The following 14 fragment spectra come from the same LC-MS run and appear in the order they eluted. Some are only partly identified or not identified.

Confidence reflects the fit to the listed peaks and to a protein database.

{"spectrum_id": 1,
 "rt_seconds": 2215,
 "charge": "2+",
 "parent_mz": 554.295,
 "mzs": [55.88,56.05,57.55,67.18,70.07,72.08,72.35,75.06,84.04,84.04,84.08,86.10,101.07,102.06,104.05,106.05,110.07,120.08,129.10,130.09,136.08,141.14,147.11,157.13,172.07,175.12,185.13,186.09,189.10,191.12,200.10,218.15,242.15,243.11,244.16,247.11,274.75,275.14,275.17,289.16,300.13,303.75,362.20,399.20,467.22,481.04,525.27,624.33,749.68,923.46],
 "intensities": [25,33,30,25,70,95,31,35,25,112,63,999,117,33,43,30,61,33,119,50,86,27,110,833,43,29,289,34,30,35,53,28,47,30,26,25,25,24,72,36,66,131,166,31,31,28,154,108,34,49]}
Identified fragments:
* 147.11 = y1
* 218.15 = y2
* 275.17 = y3
* 362.20 = y4
* 525.27 = y5
* 624.33 = y6
* 923.46 = y9
* 185.13 = b2
* 242.15 = b3
* 129.10 = y1-H2O
* 130.09 = y1-NH3
* 467.22 = b5-NH3
* 157.13 = a2
* 172.07 = int GN
* 243.11 = int NQ
* 300.13 = int GNQ
* 399.20 = int GNQV
* 72.08 = Imm-V
* 84.04 = Imm-Q-NH3
* 84.08 = Imm-K-NH3
* 86.10 = Imm-L/I
* 101.07 = Imm-Q
* 136.08 = Imm-Y
Best candidate: ALGNQVYSGAK - very strong, 99%
Modifications: none
Molecular formula: C48H78N14O16
Cleavages seen: 8 of 10
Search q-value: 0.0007
Protein's organism: Fructobacillus tropaeoli
Peptide ends: one end was not made by the enzyme
Residues the ladder does not order: A1-L2, N4-Q5

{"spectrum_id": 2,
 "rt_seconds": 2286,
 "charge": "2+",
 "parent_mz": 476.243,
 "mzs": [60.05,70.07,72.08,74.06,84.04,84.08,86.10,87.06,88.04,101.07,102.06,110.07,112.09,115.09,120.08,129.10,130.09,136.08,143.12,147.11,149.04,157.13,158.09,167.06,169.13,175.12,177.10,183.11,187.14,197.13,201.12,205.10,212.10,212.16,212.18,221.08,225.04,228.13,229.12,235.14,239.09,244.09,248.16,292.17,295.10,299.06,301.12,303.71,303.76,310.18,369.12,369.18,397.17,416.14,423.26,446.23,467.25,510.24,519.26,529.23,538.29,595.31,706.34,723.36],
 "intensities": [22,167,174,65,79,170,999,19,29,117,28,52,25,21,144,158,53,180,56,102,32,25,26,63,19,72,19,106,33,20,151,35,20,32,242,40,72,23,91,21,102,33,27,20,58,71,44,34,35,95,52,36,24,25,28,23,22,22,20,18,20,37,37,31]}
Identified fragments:
* 147.11 = y1
* 310.18 = y2
* 423.26 = y3
* 538.29 = y4
* 595.31 = y5
* 723.36 = y6
* 229.12 = b2
* 529.23 = b5
* 129.10 = y1-H2O
* 130.09 = y1-NH3
* 292.17 = y2-H2O
* 706.34 = y6-NH3
* 397.17 = b4-NH3
* 201.12 = a2
* 301.12 = int DQG
* 416.14 = int DQGD
* 84.04 = Imm-Q-NH3
* 84.08 = Imm-K-NH3
* 86.10 = Imm-L/I
* 88.04 = Imm-D
* 101.07 = Imm-Q
* 136.08 = Imm-Y
Best candidate: LDQGDIYK - strong, 95%
Modifications: none
Molecular formula: C42H66N10O15
Cleavages seen: 6 of 7
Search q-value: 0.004
Protein's organism: Fructobacillus tropaeoli
Peptide ends: one end was not made by the enzyme
Residues the ladder does not order: L1-D2

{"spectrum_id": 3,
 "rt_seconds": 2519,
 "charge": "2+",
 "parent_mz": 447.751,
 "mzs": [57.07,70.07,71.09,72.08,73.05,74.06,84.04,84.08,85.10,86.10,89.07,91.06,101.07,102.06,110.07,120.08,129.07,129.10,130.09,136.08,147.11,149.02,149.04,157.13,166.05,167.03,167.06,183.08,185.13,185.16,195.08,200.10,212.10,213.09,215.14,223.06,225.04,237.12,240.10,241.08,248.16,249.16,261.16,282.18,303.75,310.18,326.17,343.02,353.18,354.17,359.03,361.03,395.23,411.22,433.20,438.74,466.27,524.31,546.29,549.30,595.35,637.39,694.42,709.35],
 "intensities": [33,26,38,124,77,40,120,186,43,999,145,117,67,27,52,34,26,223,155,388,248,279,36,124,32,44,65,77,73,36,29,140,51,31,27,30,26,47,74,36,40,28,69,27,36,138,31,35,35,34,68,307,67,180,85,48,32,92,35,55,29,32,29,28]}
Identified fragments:
* 147.11 = y1
* 310.18 = y2
* 411.22 = y3
* 524.31 = y4
* 637.39 = y5
* 129.10 = y1-H2O
* 130.09 = y1-NH3
* 240.10 = b2-H2O
* 241.08 = b2-NH3
* 353.18 = b3-H2O
* 354.17 = b3-NH3
* 466.27 = b4-H2O
* 101.07 = a1
* 438.74 = precursor-H2O^2
* 215.14 = int LT
* 74.06 = Imm-T
* 84.04 = Imm-E-H2O
* 84.08 = Imm-K-NH3
* 86.10 = Imm-L/I
* 102.06 = Imm-E
* 136.08 = Imm-Y
Best candidate: QEILTYK - very strong, 99%
Modifications: none
Molecular formula: C41H67N9O13
Cleavages seen: 5 of 6
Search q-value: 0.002
Protein's organism: Fructobacillus tropaeoli
Peptide ends: one end was not made by the enzyme
Residues the ladder does not order: Q1-E2

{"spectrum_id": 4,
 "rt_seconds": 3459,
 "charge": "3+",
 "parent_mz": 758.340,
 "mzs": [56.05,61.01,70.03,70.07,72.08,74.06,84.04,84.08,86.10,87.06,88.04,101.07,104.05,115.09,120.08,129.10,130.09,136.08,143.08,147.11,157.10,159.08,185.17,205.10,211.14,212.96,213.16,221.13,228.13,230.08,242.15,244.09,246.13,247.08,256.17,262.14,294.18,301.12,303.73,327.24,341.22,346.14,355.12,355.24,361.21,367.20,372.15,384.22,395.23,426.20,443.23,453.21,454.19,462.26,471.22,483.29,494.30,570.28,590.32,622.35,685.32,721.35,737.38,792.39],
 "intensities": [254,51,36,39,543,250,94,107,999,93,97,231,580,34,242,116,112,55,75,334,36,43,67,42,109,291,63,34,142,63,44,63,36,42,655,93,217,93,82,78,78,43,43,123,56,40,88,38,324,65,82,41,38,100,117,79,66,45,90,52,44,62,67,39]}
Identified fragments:
* 147.11 = y1
* 74.06 = y1^2
* 294.18 = y2
* 395.23 = y3
* 494.30 = y4
* 622.35 = y5
* 737.38 = y6
* 471.22 = b5
* 570.28 = b6
* 685.32 = b7
* 129.10 = y1-H2O
* 130.09 = y1-NH3
* 453.21 = b5-H2O
* 454.19 = b5-NH3
* 443.23 = a5
* 301.12 = int N(deam)GQ
* 372.15 = int QDQ
* 72.08 = Imm-V
* 84.04 = Imm-Q-NH3
* 84.08 = Imm-K-NH3
* 87.06 = Imm-N
* 88.04 = Imm-D
* 101.07 = Imm-Q
* 104.05 = Imm-M
* 120.08 = Imm-F
Best candidate: VN(deam)GQAVDFTMDNDQDQVTFK - strong, 90%
Modifications: deamidation on N2
Molecular formula: C96H145N25O37S
Cleavages seen: 9 of 19
Residues the ladder does not order: V1-A5, F8-Q14

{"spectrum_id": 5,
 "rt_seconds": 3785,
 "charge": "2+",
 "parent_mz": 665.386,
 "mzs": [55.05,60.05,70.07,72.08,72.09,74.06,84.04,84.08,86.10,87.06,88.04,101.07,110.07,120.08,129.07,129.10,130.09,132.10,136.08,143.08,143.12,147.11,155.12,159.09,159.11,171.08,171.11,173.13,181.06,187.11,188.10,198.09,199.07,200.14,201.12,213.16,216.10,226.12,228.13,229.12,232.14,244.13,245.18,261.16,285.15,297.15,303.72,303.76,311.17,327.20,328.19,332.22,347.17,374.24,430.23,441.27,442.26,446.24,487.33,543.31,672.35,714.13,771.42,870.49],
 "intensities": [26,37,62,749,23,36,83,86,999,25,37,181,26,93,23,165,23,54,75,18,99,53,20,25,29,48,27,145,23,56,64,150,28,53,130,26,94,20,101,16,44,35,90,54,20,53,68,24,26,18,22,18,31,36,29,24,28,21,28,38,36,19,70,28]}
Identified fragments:
* 132.10 = y1
* 245.18 = y2
* 332.22 = y3
* 187.11 = b2
* 430.23 = b4
* 543.31 = b5
* 672.35 = b6
* 771.42 = b7
* 870.49 = b8
* 442.26 = y4-H2O
* 159.11 = a2
* 173.13 = int SL-CO
* 188.10 = int QS-CO
* 198.09 = int QS-H2O
* 200.14 = int VQ-CO
* 201.12 = int SL
* 216.10 = int QS
* 228.13 = int VQ
* 229.12 = int EV
* 244.13 = int DK
* 327.20 = int VVQ
* 328.19 = int EVV
* 441.27 = int IEVV
* 60.05 = Imm-S
* 72.08 = Imm-V
* 84.04 = Imm-E-H2O
* 84.08 = Imm-K-NH3
* 86.10 = Imm-L/I
* 88.04 = Imm-D
* 101.07 = Imm-Q
Best candidate: VSDKIEVVQSLL - strong, 95%
Modifications: none
Molecular formula: C59H104N14O20
Cleavages seen: 9 of 11
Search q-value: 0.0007
Protein's organism: Fructobacillus tropaeoli
Peptide ends: one end was not made by the enzyme
Residues the ladder does not order: V1-S2, D3-K4

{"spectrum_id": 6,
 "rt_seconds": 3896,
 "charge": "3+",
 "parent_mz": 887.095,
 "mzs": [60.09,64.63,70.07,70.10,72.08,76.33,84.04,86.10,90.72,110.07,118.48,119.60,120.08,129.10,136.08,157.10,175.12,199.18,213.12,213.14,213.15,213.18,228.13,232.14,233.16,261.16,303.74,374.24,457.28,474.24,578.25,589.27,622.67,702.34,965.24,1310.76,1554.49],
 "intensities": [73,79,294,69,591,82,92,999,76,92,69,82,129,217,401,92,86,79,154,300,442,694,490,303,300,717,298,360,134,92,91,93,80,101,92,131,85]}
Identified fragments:
* 175.12 = y1
* 232.14 = y2
* 474.24 = y4
* 589.27 = y5
* 261.16 = b2
* 374.24 = b3
* 233.16 = a2
* 228.13 = int NL
* 70.07 = Imm-P
* 72.08 = Imm-V
* 84.04 = Imm-E-H2O
* 86.10 = Imm-L/I
* 120.08 = Imm-F
* 136.08 = Imm-Y
Best candidate: IFLLTPSTYEVAGSM(ox)SENLDNQGR as its M+1 isotope - moderate, 75%

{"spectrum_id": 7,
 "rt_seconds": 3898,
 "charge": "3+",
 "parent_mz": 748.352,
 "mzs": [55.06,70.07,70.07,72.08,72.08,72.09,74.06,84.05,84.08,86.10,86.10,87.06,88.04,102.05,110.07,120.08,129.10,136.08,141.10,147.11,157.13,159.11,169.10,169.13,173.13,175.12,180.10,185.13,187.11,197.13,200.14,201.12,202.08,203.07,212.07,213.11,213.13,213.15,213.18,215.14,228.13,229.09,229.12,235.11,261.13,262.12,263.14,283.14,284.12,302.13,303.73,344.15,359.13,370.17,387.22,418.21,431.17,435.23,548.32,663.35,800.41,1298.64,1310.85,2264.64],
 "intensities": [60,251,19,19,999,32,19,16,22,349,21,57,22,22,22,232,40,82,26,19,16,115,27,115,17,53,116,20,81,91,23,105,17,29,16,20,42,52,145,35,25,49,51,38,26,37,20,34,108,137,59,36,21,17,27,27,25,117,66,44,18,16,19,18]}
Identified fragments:
* 175.12 = y1
* 435.23 = y3
* 548.32 = y4
* 663.35 = y5
* 800.41 = y6
* 187.11 = b2
* 302.13 = b3
* 418.21 = y3-NH3
* 169.10 = b2-H2O
* 284.12 = b3-H2O
* 159.11 = a2
* 201.12 = int DL-CO
* 203.07 = int SD
* 229.12 = int DL
* 262.12 = int FN
* 344.15 = int DLD
* 431.17 = int SDLD
* 70.07 = Imm-P
* 72.08 = Imm-V
* 86.10 = Imm-L/I
* 87.06 = Imm-N
* 88.04 = Imm-D
* 110.07 = Imm-H
* 120.08 = Imm-F
* 136.08 = Imm-Y
Best candidate: VSDLDFNN(deam)LGFGYHDLPYR - weak, 45%; VSDLDFN(deam)NLGFGYHDLPYR - weak, 45%
Protein's organism: Fructobacillus tropaeoli

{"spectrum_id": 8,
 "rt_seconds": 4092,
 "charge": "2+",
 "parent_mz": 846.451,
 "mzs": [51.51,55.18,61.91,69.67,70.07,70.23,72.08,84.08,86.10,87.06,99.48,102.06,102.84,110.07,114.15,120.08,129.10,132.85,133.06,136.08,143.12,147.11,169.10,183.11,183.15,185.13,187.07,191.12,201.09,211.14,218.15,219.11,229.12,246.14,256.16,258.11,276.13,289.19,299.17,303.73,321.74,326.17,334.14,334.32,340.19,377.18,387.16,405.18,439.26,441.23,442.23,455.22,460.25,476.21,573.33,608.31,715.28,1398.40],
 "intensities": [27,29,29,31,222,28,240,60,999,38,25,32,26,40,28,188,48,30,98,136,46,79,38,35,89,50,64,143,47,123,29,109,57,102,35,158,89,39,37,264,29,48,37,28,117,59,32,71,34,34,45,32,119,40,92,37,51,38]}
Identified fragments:
* 147.11 = y1
* 218.15 = y2
* 289.19 = y3
* 460.25 = y5
* 573.33 = y6
* 219.11 = b2
* 276.13 = b3
* 405.18 = b4
* 476.21 = b5
* 129.10 = y1-H2O
* 387.16 = b4-H2O
* 191.12 = a2
* 377.18 = a4
* 185.13 = int AL
* 187.07 = int GE
* 201.09 = int EA
* 256.16 = int ALA
* 258.11 = int GEA
* 299.17 = int AVQ
* 334.14 = int FGE
* 72.08 = Imm-V
* 84.08 = Imm-K-NH3
* 86.10 = Imm-L/I
* 87.06 = Imm-N
* 102.06 = Imm-E
* 120.08 = Imm-F
Best candidate: AFGEALAVQMVIGNAAK as its M+2 isotope - weak, 45%; AFGEALAVQ(deam)MVIGNAAK as its M+1 isotope - weak, 45%
Protein's organism: Fructobacillus tropaeoli

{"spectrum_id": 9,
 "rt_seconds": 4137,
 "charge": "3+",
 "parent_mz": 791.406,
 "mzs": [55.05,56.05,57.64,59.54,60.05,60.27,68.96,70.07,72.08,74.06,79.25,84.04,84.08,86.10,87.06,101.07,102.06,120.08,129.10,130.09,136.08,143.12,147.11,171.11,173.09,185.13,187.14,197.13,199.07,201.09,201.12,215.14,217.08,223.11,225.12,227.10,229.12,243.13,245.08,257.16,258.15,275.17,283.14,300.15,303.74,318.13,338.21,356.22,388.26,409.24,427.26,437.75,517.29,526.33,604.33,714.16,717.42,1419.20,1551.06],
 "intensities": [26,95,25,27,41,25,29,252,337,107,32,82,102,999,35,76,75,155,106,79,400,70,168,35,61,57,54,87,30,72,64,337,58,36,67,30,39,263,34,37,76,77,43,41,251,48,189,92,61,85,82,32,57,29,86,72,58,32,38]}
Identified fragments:
* 147.11 = y1
* 74.06 = y1^2
* 275.17 = y2
* 388.26 = y3
* 517.29 = y4
* 604.33 = y5
* 717.42 = y6
* 243.13 = b2
* 356.22 = b3
* 427.26 = b4
* 526.33 = b5
* 129.10 = y1-H2O
* 130.09 = y1-NH3
* 257.16 = y2-H2O
* 258.15 = y2-NH3
* 225.12 = b2-H2O
* 338.21 = b3-H2O
* 409.24 = b4-H2O
* 102.06 = a1
* 215.14 = a2
* 143.12 = int AV-CO
* 171.11 = int AV
* 173.09 = int TA
* 185.13 = int LA
* 199.07 = int TD-H2O
* 201.09 = int AE
* 201.12 = int VT
* 217.08 = int TD
* 318.13 = int TDT
* 60.05 = Imm-S
* 72.08 = Imm-V
* 84.04 = Imm-E-H2O
* 84.08 = Imm-K-NH3
* 86.10 = Imm-L/I
* 101.07 = Imm-Q
* 136.08 = Imm-Y
Best candidate: ELLAVTDTLTAESYM(ox)LSEIQK as its M+1 isotope - very strong, 99%
Modifications: oxidation on M15
Molecular formula: C103H171N23O38S
Cleavages seen: 10 of 20
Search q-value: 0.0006
Protein's organism: Fructobacillus tropaeoli
Residues the ladder does not order: E1-L2, T6-M15

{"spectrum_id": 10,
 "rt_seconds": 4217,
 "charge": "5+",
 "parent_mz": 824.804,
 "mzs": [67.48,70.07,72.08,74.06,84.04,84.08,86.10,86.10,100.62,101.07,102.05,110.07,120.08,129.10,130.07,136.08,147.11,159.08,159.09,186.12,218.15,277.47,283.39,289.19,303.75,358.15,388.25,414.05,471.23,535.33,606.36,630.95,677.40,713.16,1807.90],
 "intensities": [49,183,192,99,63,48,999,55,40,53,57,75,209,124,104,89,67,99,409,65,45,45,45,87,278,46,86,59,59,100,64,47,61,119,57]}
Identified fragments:
* 147.11 = y1
* 74.06 = y1^2
* 218.15 = y2
* 289.19 = y3
* 388.25 = y4
* 535.33 = y5
* 606.36 = y6
* 677.40 = y7
* 358.15 = b3
* 471.23 = b4
* 129.10 = y1-H2O
* 159.08 = int GT
* 186.12 = int GK
* 70.07 = Imm-P
* 72.08 = Imm-V
* 84.04 = Imm-E-H2O
* 84.08 = Imm-K-NH3
* 86.10 = Imm-L/I
* 102.05 = Imm-E
* 110.07 = Imm-H
* 120.08 = Imm-F
* 136.08 = Imm-Y
* 159.09 = Imm-W
Best candidate: YGHLVIETWLSDEGTGKPGSINHISM(ox)NTSDADAAFVAAK as its M+1 isotope - weak, 55%

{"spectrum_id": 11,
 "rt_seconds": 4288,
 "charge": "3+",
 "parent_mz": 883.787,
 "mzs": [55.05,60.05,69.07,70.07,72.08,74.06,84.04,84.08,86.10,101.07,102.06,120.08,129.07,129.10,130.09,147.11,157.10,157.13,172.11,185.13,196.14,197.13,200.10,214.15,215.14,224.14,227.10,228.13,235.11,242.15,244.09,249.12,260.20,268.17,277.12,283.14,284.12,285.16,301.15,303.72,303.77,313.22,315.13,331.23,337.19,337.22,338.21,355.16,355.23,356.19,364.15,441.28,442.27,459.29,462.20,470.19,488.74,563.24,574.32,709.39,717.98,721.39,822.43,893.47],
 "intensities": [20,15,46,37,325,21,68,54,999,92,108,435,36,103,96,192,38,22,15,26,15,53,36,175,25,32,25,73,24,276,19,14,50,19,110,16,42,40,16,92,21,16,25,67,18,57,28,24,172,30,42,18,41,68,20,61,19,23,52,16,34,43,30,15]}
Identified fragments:
* 147.11 = y1
* 74.06 = y1^2
* 260.20 = y2
* 331.23 = y3
* 459.29 = y4
* 574.32 = y5
* 721.39 = y6
* 822.43 = y7
* 893.47 = y8
* 242.15 = b2
* 355.23 = b3
* 709.39 = b7
* 129.10 = y1-H2O
* 130.09 = y1-NH3
* 313.22 = y3-H2O
* 441.28 = y4-H2O
* 442.27 = y4-NH3
* 224.14 = b2-H2O
* 337.22 = b3-H2O
* 338.21 = b3-NH3
* 101.07 = a1
* 214.15 = a2
* 129.07 = int GA
* 157.10 = int GV
* 157.13 = int IA-CO
* 172.11 = int QA-CO
* 185.13 = int IA
* 200.10 = int QA
* 227.10 = int PE
* 228.13 = int VQ
* 235.11 = int SF
* 244.09 = int N(deam)Q
* 249.12 = int TF
* 277.12 = int FE
* 283.14 = int QAT-H2O
* 284.12 = int PEG
* 285.16 = int GVQ
* 301.15 = int QAT
* 315.13 = int N(deam)QA
* 356.19 = int AGVQ
* 364.15 = int SFE
* 470.19 = int PEGAD
* 60.05 = Imm-S
* 70.07 = Imm-P
* 72.08 = Imm-V
* 84.04 = Imm-E-H2O
* 84.08 = Imm-K-NH3
* 86.10 = Imm-L/I
* 102.06 = Imm-E
* 120.08 = Imm-F
Best candidate: QILPEGADTSFEIAGVQATFN(deam)QAIK - strong, 90%
Modifications: deamidation on N21
Molecular formula: C118H185N29O40
Cleavages seen: 11 of 24
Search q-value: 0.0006
Protein's organism: Fructobacillus tropaeoli
Residues the ladder does not order: Q1-I2, P4-A7, D8-Q17

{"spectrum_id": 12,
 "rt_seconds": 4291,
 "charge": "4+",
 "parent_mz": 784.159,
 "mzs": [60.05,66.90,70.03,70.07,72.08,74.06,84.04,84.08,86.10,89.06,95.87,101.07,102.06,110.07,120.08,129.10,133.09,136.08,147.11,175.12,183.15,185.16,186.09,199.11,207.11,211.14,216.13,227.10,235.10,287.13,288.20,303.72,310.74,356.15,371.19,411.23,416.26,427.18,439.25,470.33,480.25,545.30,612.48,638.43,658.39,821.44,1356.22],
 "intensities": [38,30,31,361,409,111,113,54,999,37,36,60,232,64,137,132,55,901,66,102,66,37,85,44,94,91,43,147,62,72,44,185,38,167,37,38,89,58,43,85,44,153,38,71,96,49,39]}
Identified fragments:
* 175.12 = y1
* 288.20 = y2
* 416.26 = y3
* 545.30 = y4
* 658.39 = y5
* 821.44 = y6
* 411.23 = y6^2
* 186.09 = b2
* 287.13 = b3
* 480.25 = b5-NH3
* 101.07 = a1
* 183.15 = int PL-CO
* 199.11 = int TP
* 207.11 = int AY-CO
* 211.14 = int PL
* 216.13 = int SK
* 227.10 = int PE
* 235.10 = int AY
* 356.15 = int PEE
* 371.19 = int LEQ
* 427.18 = int PEEA
* 439.25 = int PLVE
* 60.05 = Imm-S
* 70.07 = Imm-P
* 72.08 = Imm-V
* 74.06 = Imm-T
* 84.04 = Imm-E-H2O
* 84.08 = Imm-K-NH3
* 86.10 = Imm-L/I
* 102.06 = Imm-E
* 136.08 = Imm-Y
Best candidate: QGTPLVEIVSKPDLSSPEEAYAYLEQLR as its M+1 isotope - strong, 90%
Modifications: none
Molecular formula: C140H222N34O47
Cleavages seen: 8 of 27
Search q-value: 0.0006
Protein's organism: Fructobacillus tropaeoli
Residues the ladder does not order: Q1-G2, P4-A22

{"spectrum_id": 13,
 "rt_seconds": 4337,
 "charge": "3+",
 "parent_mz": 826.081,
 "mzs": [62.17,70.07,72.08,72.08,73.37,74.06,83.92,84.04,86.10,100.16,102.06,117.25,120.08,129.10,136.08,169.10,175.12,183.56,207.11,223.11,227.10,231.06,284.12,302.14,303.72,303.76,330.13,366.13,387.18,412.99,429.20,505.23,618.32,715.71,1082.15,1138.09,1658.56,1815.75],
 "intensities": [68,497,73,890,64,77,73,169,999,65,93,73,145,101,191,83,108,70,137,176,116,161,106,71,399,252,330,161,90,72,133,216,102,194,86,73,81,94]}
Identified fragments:
* 175.12 = y1
* 505.23 = y5
* 618.32 = y6
* 231.06 = b2
* 330.13 = b3
* 429.20 = b4
* 169.10 = int AP
* 227.10 = int PE
* 284.12 = int PEG
* 387.18 = int ISAD
* 70.07 = Imm-P
* 72.08 = Imm-V
* 84.04 = Imm-E-H2O
* 86.10 = Imm-L/I
* 102.06 = Imm-E
* 136.08 = Imm-Y
Best candidate: DDVVISADLLAPEGYGEIIGGSER as its M+1 isotope - strong, 90%
Modifications: none
Molecular formula: C107H171N27O40
Cleavages seen: 6 of 23
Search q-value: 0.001
Protein's organism: Fructobacillus tropaeoli
Residues the ladder does not order: I5-I18, G20-E23

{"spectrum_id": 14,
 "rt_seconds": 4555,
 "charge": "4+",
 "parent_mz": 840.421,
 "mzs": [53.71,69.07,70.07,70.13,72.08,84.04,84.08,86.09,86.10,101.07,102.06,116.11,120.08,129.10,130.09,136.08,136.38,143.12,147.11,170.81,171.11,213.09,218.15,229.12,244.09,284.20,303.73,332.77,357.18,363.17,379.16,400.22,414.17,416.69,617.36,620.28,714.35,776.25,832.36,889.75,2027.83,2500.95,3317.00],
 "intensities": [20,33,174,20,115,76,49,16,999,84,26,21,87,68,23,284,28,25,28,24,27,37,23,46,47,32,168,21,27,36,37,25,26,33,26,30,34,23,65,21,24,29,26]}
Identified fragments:
* 147.11 = y1
* 218.15 = y2
* 620.28 = y6
* 832.36 = y8
* 416.69 = y8^2
* 617.36 = b5
* 129.10 = y1-H2O
* 130.09 = y1-NH3
* 143.12 = int GL-CO
* 171.11 = int GL
* 213.09 = int PD
* 229.12 = int LD
* 244.09 = int DQ
* 284.20 = int GLL
* 357.18 = int LDQ
* 363.17 = int FSQ
* 379.16 = int SQY
* 70.07 = Imm-P
* 84.04 = Imm-E-H2O
* 84.08 = Imm-K-NH3
* 86.10 = Imm-L/I
* 101.07 = Imm-Q
* 102.06 = Imm-E
* 120.08 = Imm-F
* 136.08 = Imm-Y
Best candidate: KLDLFSQYAIDASYQALDQAGLLPDEGSEAK as its M+2 isotope - weak, 60%

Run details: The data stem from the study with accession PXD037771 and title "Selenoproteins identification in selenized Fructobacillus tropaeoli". Material from Fructobacillus tropaeoli was analysed. Sample conditions: strain: CRL 2034; material: cell-free extract; medium: MRSf; time: 24 h growth; extract: size-exclusion chromatography selenium peak fraction, trypsin digest. Peptides were produced with trypsin as the protease. Setup: Q Exactive HF, HCD.